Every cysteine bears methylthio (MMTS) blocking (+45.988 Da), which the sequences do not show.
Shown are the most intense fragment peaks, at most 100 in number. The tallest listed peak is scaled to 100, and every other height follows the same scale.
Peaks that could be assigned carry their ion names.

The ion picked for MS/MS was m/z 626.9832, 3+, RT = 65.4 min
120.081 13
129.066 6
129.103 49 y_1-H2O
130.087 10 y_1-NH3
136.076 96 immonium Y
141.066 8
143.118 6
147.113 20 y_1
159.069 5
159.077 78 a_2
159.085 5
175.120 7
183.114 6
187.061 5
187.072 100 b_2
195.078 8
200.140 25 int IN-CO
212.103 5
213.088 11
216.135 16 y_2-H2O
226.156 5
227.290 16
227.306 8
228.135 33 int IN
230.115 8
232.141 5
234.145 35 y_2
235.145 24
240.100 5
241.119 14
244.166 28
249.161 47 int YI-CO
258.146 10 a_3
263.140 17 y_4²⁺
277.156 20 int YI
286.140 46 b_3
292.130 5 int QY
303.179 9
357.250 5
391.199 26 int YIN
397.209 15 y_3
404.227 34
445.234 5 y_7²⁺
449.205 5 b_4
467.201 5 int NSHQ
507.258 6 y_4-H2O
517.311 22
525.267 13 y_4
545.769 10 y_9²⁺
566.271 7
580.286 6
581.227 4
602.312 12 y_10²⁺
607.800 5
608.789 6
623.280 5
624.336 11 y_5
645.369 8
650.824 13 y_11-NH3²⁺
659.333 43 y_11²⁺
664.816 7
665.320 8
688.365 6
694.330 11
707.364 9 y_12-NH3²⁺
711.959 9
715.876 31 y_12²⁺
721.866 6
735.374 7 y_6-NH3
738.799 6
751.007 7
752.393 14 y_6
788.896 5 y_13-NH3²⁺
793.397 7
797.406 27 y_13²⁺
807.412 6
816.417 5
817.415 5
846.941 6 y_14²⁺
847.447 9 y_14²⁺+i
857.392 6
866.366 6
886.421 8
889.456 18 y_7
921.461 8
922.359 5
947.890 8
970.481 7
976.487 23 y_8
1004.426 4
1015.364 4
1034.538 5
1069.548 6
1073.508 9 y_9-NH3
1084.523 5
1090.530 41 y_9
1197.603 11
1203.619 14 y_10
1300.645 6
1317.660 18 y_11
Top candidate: DAVYININSHQVQYSK, 0.99
Error: +0.3 ppm; Explained intensity: 68%; Backbone bonds with an ion: 14 of 15; Observed mass: 1877.928 Da

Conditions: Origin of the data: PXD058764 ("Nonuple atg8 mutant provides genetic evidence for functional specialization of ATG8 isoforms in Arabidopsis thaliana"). Organism(s): Arabidopsis thaliana. Sample conditions: strain: Col-0; material: seedlings, 7-day-old; extract: streptavidin pull-down of biotinylated proteins, on-bead trypsin digest. Protease for the digest: trypsin. Fragmentation: HCD; instrument: Orbitrap Exploris 480.